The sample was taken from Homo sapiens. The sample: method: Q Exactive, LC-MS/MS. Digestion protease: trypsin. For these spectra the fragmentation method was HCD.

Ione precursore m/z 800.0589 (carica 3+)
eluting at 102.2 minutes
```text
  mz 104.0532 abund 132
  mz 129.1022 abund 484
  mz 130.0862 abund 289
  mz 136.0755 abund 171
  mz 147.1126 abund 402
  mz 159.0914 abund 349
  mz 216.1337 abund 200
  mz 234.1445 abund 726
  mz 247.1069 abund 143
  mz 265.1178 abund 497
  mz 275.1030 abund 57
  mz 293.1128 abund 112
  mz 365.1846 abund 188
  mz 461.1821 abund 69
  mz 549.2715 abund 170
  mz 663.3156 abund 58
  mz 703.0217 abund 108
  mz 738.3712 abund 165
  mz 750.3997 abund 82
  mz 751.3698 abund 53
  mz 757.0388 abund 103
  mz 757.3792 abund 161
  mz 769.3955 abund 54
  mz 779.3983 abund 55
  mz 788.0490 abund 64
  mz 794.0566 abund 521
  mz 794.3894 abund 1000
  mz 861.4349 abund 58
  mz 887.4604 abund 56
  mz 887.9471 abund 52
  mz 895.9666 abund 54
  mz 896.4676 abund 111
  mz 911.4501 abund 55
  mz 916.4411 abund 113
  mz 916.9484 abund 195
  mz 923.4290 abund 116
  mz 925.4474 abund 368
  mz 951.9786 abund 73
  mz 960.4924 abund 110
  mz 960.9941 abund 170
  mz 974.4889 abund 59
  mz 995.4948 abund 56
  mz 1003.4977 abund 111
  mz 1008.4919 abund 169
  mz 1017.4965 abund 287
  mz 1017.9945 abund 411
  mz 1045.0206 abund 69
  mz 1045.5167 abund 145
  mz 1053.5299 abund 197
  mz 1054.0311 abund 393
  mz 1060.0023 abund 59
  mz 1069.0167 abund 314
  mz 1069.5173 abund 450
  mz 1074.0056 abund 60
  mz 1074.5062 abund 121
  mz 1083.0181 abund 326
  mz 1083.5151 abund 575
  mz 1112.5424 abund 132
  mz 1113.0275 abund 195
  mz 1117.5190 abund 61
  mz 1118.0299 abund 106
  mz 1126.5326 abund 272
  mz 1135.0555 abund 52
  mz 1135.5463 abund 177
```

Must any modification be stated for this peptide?
None to report.

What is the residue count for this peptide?
20 residues long.

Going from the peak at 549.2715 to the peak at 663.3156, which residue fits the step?
Measured gap 114.0441 versus residue mass 114.0429: a match to asparagine (N).

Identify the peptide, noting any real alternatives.
EYWENLRIASGRPYNPSMSK
Assignment confidence: 99%

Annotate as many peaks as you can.
imm(M) at 104.05 | y1-H2O at 129.10 | y1-NH3 at 130.09 | imm(Y) at 136.08 | y1 at 147.11 | imm(W) at 159.09 | y2-H2O at 216.13 | y2 at 234.14 | a2 at 265.12 | b2-H2O at 275.10 | b2 at 293.11 | y3 at 365.18 | b3-H2O at 461.18 | y5 at 549.27 | y6 at 663.32 | b12(2+) at 738.37 | y19(3+) at 757.04 | y19(3+)+i at 757.38 | precursor-H2O(3+) at 794.06 | precursor-NH3(3+) at 794.39 | y16-NH3(2+) at 887.46 | y16(2+) at 895.97 | y16(2+)+i at 896.47 | b15-H2O(2+) at 916.44 | b15-NH3(2+) at 916.95 | y8 at 923.43 | b15(2+) at 925.45 | y17-NH3(2+) at 951.98 | y17(2+) at 960.49 | y17(2+)+i at 960.99 | b17-H2O(2+) at 1008.49 | b17(2+) at 1017.50 | b17(2+)+i at 1017.99 | y18-NH3(2+) at 1045.02 | y18-NH3(2+)+i at 1045.52 | y18(2+) at 1053.53 | y18(2+)+i at 1054.03 | b18-H2O(2+) at 1074.01 | b18-NH3(2+) at 1074.51 | b18(2+) at 1083.02 | b18(2+)+i at 1083.52 | b19-H2O(2+) at 1117.52 | b19-NH3(2+) at 1118.03 | b19(2+) at 1126.53 | y19(2+) at 1135.06